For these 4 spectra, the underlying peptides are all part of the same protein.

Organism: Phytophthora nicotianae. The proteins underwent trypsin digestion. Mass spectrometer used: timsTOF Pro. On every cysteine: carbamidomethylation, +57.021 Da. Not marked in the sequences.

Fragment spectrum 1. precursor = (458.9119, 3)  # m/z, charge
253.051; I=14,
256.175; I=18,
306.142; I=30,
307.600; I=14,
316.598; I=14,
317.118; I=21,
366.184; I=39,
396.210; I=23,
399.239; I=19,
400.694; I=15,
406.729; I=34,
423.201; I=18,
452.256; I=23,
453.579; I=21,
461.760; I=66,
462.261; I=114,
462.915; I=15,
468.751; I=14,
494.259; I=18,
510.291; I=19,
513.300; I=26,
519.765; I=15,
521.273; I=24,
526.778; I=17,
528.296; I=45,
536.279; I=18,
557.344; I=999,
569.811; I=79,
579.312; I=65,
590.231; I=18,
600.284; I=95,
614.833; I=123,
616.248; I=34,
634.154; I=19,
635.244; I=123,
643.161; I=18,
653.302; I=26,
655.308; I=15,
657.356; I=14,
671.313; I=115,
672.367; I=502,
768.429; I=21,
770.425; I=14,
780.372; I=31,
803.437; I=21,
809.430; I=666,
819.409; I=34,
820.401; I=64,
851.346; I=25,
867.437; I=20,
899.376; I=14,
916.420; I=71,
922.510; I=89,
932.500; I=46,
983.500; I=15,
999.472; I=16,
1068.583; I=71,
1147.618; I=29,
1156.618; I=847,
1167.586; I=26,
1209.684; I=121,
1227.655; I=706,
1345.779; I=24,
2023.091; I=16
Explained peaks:
- y5, 557.34
- y6, 672.37
- y7, 809.43
- y8, 922.51
- y8 2+, 461.76
- y10, 1156.62
- y11, 1227.66
- b3, 306.14
- y7-H2O 2+, 396.21
- y9-NH3 2+, 526.78
- y10-H2O 2+, 569.81
- b7-H2O 2+, 400.69
Peptide call: FASFLHDPTIAR (secure, 99%)

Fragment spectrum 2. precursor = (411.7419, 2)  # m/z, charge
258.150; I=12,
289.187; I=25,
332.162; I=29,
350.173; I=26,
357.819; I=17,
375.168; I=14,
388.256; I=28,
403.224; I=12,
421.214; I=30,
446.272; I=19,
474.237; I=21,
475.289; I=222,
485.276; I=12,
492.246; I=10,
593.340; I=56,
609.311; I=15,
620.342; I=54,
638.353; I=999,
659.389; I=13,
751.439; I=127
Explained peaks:
- y3, 289.19
- y4, 388.26
- y5, 475.29
- y6, 638.35
- y7, 751.44
- y6-H2O, 620.34
- precursor-NH3 2+, 403.22
- YSV-H2O internal, 332.16
- YSV internal, 350.17
Peptide call: ALYSVAAK (secure, 99%)

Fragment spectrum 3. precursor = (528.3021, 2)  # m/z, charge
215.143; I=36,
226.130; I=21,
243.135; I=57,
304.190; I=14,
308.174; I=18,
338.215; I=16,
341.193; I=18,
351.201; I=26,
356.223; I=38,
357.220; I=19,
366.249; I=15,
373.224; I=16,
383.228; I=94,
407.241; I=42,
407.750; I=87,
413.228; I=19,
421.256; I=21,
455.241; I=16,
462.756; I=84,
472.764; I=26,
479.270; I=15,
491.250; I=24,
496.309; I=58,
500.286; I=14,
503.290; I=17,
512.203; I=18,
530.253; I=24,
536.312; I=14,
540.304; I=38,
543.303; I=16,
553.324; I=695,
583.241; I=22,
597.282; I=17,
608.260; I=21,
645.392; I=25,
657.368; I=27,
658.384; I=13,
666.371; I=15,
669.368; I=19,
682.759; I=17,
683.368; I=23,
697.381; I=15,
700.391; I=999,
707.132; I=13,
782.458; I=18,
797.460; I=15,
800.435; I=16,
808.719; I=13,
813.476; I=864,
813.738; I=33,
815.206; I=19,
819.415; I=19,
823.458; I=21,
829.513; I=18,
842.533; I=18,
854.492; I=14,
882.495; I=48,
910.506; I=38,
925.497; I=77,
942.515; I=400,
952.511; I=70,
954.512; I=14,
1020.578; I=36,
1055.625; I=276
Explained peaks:
- y5, 553.32
- y6, 700.39
- y7, 813.48
- y7 2+, 407.24
- y8, 942.52
- b2, 243.14
- b3, 356.22
- b4, 503.29
- y4-NH3, 479.27
- y6-NH3, 683.37
- y8-NH3, 925.50
- a2, 215.14
- GLH internal, 308.17
- FGLH internal, 455.24
Peptide call: LQ[Deamidated]LFGLHAR (probable, 95%)

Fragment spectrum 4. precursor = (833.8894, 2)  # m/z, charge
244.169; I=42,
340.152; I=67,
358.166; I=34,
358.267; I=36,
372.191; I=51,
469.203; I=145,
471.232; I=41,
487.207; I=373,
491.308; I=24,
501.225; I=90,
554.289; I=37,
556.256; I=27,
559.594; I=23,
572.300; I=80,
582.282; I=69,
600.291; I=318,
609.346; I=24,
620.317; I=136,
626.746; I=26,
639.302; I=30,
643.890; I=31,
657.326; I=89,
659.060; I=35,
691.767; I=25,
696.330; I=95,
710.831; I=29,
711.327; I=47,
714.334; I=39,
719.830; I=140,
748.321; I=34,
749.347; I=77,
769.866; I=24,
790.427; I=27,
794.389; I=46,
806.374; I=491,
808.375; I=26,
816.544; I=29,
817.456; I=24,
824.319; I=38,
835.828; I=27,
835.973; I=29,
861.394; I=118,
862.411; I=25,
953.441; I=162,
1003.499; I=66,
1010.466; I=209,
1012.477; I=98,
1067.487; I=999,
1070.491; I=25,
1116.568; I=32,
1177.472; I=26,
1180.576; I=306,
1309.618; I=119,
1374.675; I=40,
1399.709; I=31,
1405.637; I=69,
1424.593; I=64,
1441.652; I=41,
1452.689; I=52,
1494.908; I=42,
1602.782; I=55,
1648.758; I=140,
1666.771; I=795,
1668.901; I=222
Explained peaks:
- y2, 244.17
- y5, 620.32
- y6, 749.35
- y7, 806.37
- y8, 953.44
- y9, 1010.47
- y10, 1067.49
- y11, 1180.58
- y12, 1309.62
- y13 2+, 719.83
- b3, 358.17
- b4, 487.21
- b5, 600.29
- b7, 714.33
- b8, 861.39
- y11-CH4SO, 1116.57
- y13-H2O 2+, 710.83
- y13-NH3 2+, 711.33
- b3-H2O, 340.15
- b5-H2O, 582.28
- b6-H2O, 639.30
- b7-H2O, 696.33
- b11-NH3, 1177.47
- precursor, 1666.77
Peptide call: EVEEIGGFGQ[Deamidated]M[Oxidation]TQPK (probable, 95%)

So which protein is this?
ATP synthase F1, delta subunit (AM587_10004039, W2HKT2).

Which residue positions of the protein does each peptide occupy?
EVEEIGGFGQMTQPK (32-46), LQLFGLHAR (47-55), ALYSVAAK (59-66), FASFLHDPTIAR (90-101).

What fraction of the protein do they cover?
Sequence coverage is 19% (44 of 231 residues).